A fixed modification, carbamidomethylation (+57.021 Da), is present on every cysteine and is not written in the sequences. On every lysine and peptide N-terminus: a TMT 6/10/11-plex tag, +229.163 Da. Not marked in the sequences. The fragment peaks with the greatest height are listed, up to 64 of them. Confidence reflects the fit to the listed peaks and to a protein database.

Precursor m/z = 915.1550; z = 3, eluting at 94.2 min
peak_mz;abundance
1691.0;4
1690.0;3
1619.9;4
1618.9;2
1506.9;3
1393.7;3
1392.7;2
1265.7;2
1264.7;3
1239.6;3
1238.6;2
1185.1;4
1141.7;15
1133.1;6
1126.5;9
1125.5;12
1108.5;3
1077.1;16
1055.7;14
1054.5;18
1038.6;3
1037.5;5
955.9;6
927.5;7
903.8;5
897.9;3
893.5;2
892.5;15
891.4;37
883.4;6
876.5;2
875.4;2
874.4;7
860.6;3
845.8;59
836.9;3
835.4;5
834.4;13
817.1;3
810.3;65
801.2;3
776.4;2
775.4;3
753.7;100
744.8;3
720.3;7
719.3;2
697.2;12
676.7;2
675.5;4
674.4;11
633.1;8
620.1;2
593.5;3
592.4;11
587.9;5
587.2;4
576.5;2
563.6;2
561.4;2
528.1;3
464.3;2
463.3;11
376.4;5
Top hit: FLAITTDCLQILAYGNQESK (about even); or FLAITTDCLQLLAYGNQESK (about even)
Neutral mass: 2742.443 Da
Labelled peaks (first sequence): 463.3: y2 +SK | 592.4: y3 +E | 720.3: y4 +Q | 834.4: y5 +N | 891.4: y6 +G | 1054.5: y7 +Y | 1125.5: y8 +A | 1238.6: y9 +L | 561.4: b3 +FLA | 674.4: b4 +I | 775.4: b5 +T | 1264.7: b9 | 1392.7: b10 +Q | 697.2: b10^2+ | 753.7: b11^2+ +I | 1618.9: b12 +L | 810.3: b12^2+ | 1690.0: b13 +A | 845.8: b13^2+ | 874.4: y6-NH3 | 1037.5: y7-NH3 | 1108.5: y8-NH3 | 464.3: y2 13C | 593.5: y3 13C | 675.5: b4 13C | 835.4: y5 13C | 875.4: y6-NH3 13C | 892.5: y6 13C | 1038.6: y7-NH3 13C | 1055.7: y7 13C | 1126.5: y8 13C | 1265.7: b9 13C

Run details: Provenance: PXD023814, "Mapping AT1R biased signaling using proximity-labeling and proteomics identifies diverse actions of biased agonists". The sample derives from Homo sapiens. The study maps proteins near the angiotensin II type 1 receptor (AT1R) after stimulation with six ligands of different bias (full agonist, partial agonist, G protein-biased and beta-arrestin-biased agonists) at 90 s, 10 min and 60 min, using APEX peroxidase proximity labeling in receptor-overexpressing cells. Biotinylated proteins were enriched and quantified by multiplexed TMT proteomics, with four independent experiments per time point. Recorded for this sample: material: cells (streptavidin-enriched proximity-labeled proteins); genotype: doxycycline-inducible AT1R-APEX overexpression; extract: biotin-streptavidin enrichment; method: TMT multiplexed labeling, Orbitrap. The peptides come from proteins digested with trypsin. Fragmentation = CID. Fragments were measured at unit resolution, so match them within 0.5 m/z.